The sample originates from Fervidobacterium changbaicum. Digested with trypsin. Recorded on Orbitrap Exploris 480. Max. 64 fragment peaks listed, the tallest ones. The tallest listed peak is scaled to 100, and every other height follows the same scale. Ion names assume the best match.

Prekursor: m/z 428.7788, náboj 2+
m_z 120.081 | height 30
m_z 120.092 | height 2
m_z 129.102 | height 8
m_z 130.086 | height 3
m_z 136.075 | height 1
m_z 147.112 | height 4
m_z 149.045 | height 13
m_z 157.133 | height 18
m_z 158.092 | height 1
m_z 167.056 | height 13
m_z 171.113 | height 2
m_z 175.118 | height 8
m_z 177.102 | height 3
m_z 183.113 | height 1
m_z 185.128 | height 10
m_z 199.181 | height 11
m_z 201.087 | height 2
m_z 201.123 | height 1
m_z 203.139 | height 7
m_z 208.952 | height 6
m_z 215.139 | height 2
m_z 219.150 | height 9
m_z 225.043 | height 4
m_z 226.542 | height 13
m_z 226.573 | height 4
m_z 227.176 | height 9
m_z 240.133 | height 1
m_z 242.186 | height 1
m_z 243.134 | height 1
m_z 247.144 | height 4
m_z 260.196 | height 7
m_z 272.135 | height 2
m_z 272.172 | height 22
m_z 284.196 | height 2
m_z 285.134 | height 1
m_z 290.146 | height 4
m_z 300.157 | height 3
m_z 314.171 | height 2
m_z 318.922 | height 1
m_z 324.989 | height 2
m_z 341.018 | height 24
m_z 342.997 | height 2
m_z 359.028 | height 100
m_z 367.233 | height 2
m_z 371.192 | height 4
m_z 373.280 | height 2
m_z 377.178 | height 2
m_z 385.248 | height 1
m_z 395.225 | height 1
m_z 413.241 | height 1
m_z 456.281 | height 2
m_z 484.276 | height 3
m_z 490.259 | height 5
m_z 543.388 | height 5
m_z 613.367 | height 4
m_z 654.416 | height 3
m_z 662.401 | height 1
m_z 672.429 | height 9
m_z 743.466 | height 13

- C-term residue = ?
  Lysine, K.

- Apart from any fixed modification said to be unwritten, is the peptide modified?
  No, none.

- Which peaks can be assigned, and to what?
  147.112 -> y1; 260.196 -> y2; 373.280 -> y3; 543.388 -> y5; 672.429 -> y6; 743.466 -> y7; 185.128 -> b2; 314.171 -> b3; 484.276 -> b5; 129.102 -> y1-H2O; 130.086 -> y1-NH3; 242.186 -> y2-H2O; 654.416 -> y6-H2O; 157.133 -> a2; 456.281 -> a5

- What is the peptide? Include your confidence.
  {"LAELGILK": "98%"}

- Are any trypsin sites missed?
  Missed cleavages: none.

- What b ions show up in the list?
  b2, b3 and b5.

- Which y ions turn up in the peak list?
  y1, y2, y3, y5, y6 and y7.